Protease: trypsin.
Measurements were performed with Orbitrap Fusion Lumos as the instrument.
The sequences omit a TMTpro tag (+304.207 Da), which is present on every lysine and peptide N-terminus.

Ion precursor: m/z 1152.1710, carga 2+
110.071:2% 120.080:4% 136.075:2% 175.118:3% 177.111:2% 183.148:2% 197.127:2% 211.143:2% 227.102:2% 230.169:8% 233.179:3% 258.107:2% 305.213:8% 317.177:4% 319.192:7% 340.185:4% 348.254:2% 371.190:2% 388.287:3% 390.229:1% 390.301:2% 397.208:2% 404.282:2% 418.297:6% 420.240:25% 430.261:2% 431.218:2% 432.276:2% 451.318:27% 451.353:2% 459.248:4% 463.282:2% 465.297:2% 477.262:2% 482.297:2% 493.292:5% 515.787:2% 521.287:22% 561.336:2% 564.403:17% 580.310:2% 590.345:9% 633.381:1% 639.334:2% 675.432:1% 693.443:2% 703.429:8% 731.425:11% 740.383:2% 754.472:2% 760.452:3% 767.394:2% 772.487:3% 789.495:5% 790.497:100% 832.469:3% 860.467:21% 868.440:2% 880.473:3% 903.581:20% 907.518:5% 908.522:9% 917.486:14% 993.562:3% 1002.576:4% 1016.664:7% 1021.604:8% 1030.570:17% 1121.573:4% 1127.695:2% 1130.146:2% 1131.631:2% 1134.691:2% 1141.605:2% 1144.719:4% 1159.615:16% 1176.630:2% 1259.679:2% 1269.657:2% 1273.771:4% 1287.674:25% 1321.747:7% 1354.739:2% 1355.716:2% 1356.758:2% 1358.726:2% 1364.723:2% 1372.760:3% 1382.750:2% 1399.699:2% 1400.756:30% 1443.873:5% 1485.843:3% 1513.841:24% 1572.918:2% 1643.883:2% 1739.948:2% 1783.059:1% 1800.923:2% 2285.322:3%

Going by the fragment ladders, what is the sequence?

The precursor at m/z 1152.1710, charge 2+, has a neutral mass of 2302.327 Da.

The y ladder begins at 19.018 (water plus a proton) and is read from the C-terminus:
y1 451.318: +432.300 = K(+304.21)
y2 564.403: +113.085 = L/I
y3 693.443: +129.040 = E
y4 790.497: +97.054 = P
y5 903.581: +113.084 = L/I
y6 1016.664: +113.083 = L/I
y7 1144.719: +128.055 = Q
y8 1273.771: +129.052 = E
y10 1443.873: +170.102 = a gap that may be A + V, or G + L/I (this step gives no order)
y11 1572.918: +129.045 = E
y13 1783.059: +210.141 = a gap that may be L/I + P (this step gives no order)
From the last y ion up to MH+: 520.28 = a gap that may be D + T, or E + S, after taking off the terminal +304.21 (this step gives no order)

b series read N-terminus first; origin at a proton (1.007):
b1 420.240: +419.233 = D with the terminal +304.21
b2 521.287: +101.047 = T
b4 731.425: +210.138 = a gap that may be L/I + P (this step gives no order)
b5 860.467: +129.042 = E
b6 917.486: +57.019 = G
b7 1030.570: +113.084 = L/I
b8 1159.615: +129.045 = E
b9 1287.674: +128.059 = Q
b10 1400.756: +113.082 = L/I
b11 1513.841: +113.085 = L/I
b13 1739.948: +226.107 = a gap that may be E + P (this step gives no order)
Last b ion to whole peptide (MH+, less water): 545.38 = a gap that may be K(+304.21) + L/I (this step gives no order)

Together the steps give DT(210.138 Da)EGLEQLLPELK, with each open stretch written as its mass. L = Leu or Ile.

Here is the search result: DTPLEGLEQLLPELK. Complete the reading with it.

PL accounts for the 210.138 gap (calc. 210.137).
Calculated mass 2302.328 Da; observed 2302.327 Da.

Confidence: 99%
Matched peaks: 451.318 (y1), 564.403 (y2), 693.443 (y3), 790.497 (y4), 903.581 (y5), 1016.664 (y6), 1144.719 (y7), 1273.771 (y8), 1443.873 (y10), 1572.918 (y11), 1783.059 (y13), 420.240 (b1), 521.287 (b2), 731.425 (b4), 860.467 (b5), 917.486 (b6), 1030.570 (b7), 1159.615 (b8), 1287.674 (b9), 1400.756 (b10), 1513.841 (b11), 1739.948 (b13), 675.432 (y3-H2O), 772.487 (y4-H2O), 1127.695 (y7-NH3), 1141.605 (b8-H2O), 1269.657 (b9-H2O), 1382.750 (b10-H2O), 493.292 (a2), 590.345 (a3), 703.429 (a4), 832.469 (a5), 1002.576 (a7), 1259.679 (a9), 1372.760 (a10), 1485.843 (a11), 183.148 (int(PL-CO)), 211.143 (int(PL)), 227.102 (int(PE)), 258.107 (int(EQ)), 340.185 (int(PLE)), 371.190 (int(LEQ)), 397.208 (int(PLEG)), 639.334 (int(PLEGLE)), 305.213 (cleaved tag)